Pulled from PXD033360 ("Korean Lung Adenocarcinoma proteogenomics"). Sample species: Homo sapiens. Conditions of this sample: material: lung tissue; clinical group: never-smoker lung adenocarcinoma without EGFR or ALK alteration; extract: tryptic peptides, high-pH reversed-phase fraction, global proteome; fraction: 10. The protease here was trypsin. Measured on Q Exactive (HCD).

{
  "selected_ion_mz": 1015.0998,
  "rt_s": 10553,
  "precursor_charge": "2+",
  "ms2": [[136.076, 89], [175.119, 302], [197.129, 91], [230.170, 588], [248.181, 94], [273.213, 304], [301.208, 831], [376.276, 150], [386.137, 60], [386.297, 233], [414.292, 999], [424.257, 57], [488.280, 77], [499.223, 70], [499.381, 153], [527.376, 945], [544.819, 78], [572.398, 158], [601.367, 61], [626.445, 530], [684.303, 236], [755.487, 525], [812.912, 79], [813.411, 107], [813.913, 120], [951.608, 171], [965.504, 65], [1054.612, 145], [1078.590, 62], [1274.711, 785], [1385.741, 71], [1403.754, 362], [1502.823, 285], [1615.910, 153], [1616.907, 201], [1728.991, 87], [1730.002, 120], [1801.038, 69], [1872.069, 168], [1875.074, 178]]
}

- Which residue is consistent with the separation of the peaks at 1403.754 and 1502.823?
  The residue mass of valine (V) is 99.068, which matches the gap of 99.069.

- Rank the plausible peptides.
  1. [TMT6plex]-ALLVEPVINSYLLAER (0.99)

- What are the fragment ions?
  136.076 (imm. Y); 175.119 (y1); 197.129 (int PV); 230.170 (intact tag); 273.213 (a1); 301.208 (b1); 386.297 (a2); 414.292 (b2); 424.257 (int PVIN); 488.280 (y4); 499.381 (a3); 527.376 (b3); 601.367 (y5); 626.445 (b4); 755.487 (b5); 951.608 (b7); 965.504 (y8); 1078.590 (y9); 1274.711 (y11); 1385.741 (y12-H2O); 1403.754 (y12); 1502.823 (y13); 1615.910 (y14); 1616.907 (y14 iso1); 1728.991 (y15); 1730.002 (y15 iso1)

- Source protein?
  Protein-glutamine gamma-glutamyltransferase 2 (TGM2, P21980), residues 565 to 580.

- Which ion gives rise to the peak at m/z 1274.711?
  m/z 1274.711: y11, the last 11 residues (PVINSYLLAER), charge 1+.